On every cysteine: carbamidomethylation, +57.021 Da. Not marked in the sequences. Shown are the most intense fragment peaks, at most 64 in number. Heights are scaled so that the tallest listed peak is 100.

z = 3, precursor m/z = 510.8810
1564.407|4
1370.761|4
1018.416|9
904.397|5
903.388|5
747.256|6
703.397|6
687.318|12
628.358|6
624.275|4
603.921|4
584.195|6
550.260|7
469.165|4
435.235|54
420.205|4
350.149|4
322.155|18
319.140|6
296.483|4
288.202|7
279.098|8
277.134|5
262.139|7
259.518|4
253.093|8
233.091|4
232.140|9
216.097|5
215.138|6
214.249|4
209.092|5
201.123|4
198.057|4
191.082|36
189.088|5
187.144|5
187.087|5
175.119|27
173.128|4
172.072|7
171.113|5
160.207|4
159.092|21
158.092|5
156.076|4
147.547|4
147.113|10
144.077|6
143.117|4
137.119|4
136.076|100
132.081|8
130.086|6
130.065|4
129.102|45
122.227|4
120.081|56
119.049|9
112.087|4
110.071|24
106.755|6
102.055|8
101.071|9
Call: YWYDSEHDPYR
Match confidence: 99%
Mods: none | Molecular formula: C71H87N17O22 | Precursor error: +0.0 ppm | Explained intensity: 47% | Bond coverage: 7 of 10
Peaks accounted for: 102.06 immonium E; 110.07 immonium H; 112.09 immonium R-NH3; 136.08 immonium Y; 158.09 y1-NH3; 159.09 immonium W; 175.12 y1; 253.09 int HD; 279.10 int YD; 322.16 a2; 350.15 b2; 435.24 y3; 469.17 int DSEH; 550.26 y4; 687.32 y5; 903.39 y7; 904.40 y7 iso1; 1018.42 y8

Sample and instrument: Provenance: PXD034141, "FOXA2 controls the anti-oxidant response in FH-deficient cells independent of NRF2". Species: Mus musculus. The sample: strain: Fh1-/- clone 1 cell line; material: cells; genotype: Fh1 knockout; time: 48 hours culture; extract: RIME immunoprecipitation, on-bead tryptic digest. The protease here was trypsin. The mass spectrometer used was Q Exactive HF, with HCD as the fragmentation method.